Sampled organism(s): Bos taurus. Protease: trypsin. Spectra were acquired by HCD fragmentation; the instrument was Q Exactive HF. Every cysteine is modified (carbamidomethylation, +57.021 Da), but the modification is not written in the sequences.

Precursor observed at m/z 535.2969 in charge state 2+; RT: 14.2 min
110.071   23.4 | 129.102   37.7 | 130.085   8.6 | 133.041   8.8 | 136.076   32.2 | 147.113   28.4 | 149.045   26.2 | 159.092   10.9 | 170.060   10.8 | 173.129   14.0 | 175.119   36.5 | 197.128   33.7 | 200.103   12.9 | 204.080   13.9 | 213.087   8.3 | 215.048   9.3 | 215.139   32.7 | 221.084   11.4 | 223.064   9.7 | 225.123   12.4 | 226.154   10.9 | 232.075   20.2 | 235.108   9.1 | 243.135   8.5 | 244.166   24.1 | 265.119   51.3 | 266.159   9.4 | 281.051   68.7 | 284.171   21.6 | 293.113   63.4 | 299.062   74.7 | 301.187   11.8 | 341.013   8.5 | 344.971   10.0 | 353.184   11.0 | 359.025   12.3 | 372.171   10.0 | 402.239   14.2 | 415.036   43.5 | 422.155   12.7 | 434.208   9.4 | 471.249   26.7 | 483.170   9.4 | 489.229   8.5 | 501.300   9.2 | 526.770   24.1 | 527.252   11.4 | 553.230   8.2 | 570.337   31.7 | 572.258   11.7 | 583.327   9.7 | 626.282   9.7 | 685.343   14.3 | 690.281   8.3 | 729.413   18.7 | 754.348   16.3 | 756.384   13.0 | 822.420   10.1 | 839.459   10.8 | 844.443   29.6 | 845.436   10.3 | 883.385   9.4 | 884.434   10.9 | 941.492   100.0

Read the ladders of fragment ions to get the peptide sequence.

The precursor's neutral mass is 1068.579 Da, given m/z 535.2969 and charge 2+.

y series | from C-terminus | start H2O + H+ (19.018):
y1 147.113: +128.095 = K
y2 244.166: +97.053 = P
y3 301.187: +57.021 = G
y4 402.239: +101.052 = T
y5 501.300: +99.061 = V
y7 729.413: +228.113 = perhaps D + L/I, or E + V, or M + P (order unknown)
y8 844.443: +115.030 = D
y9 941.492: +97.049 = P
Between the last y ion and the whole peptide (MH+): 128.09 = K

Together the steps give KPD[228.113 Da]VTGPK, with each open stretch written as its mass.

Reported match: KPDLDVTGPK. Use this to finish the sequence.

Gap 228.113 -> LD (228.111)
Total: 1068.582 Da calculated, 1068.579 Da from the precursor.

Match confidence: secure
Ions assigned: y1-18 129.102, y1-17 130.085, y1 147.113, b2 226.154, y2 244.166, y3 301.187, y4 402.239, y9^2 471.249, y5 501.300, y7 729.413, y8 844.443, y9 941.492